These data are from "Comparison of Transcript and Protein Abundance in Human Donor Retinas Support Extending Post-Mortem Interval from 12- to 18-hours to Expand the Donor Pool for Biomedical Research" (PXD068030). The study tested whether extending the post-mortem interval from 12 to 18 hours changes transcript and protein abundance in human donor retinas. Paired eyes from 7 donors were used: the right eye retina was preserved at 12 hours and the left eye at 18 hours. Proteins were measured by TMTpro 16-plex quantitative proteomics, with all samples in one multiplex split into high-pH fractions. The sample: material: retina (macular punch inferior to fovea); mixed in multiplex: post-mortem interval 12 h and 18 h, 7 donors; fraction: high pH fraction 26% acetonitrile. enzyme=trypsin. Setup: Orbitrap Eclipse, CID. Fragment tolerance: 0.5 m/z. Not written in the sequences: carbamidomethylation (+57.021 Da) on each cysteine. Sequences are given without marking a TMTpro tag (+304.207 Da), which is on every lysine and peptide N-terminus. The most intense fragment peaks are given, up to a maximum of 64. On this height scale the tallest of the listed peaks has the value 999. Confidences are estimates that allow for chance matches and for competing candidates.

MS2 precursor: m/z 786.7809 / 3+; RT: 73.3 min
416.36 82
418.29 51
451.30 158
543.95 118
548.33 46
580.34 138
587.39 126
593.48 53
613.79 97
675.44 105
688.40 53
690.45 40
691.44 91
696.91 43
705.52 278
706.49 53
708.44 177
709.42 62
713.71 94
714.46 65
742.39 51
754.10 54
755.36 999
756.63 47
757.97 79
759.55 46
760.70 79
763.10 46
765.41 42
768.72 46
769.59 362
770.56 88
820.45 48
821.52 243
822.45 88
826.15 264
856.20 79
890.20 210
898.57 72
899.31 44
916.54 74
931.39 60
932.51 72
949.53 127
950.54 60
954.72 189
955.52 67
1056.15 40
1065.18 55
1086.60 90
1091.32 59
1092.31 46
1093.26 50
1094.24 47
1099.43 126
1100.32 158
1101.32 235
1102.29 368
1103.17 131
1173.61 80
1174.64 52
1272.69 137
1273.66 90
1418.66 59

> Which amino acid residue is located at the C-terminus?
The residue is lysine (K).

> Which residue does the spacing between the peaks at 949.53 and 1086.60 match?
The peaks are 137.07 apart, matching histidine (H) with residue mass 137.06.

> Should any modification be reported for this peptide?
No reportable modification.

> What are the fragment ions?
y1 +K (451.30), y2 +E (580.34), y3 +Q (708.44), y4 +L (821.52), y5 +Q (949.53), y6 +H (1086.60), y6^2+ (543.95), y7^2+ +V (593.48), b1 +I (418.29), b3 +QE (675.44), b5 +LQ (916.54), b7 +QE (1173.61), b7^2+ (587.39), b8 +V (1272.69), b9^2+ +H (705.52), b10^2+ +Q (769.59), b11^2+ +L (826.15), b12^2+ +Q (890.20), b13^2+ +E (954.72), y3-H2O (690.45), y3-NH3 (691.44), y5-NH3 (932.51), y3 13C (709.42), y4 13C (822.45), y5 13C (950.54), b7 13C (1174.64), b8 13C (1273.66)

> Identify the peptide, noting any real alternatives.
IQELQQEVHQLQEK
Match confidence: 99%
Not ruled out: -

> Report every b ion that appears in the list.
b1, b3, b5, b7, b8, b9, b10, b11, b12 and b13.

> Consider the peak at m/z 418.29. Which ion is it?
The peak at m/z 418.29 is the ion b1, which here means the first residue (I), charge 1+.

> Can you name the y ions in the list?
y1, y2, y3, y4, y5, y6 and y7.

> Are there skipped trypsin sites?
None.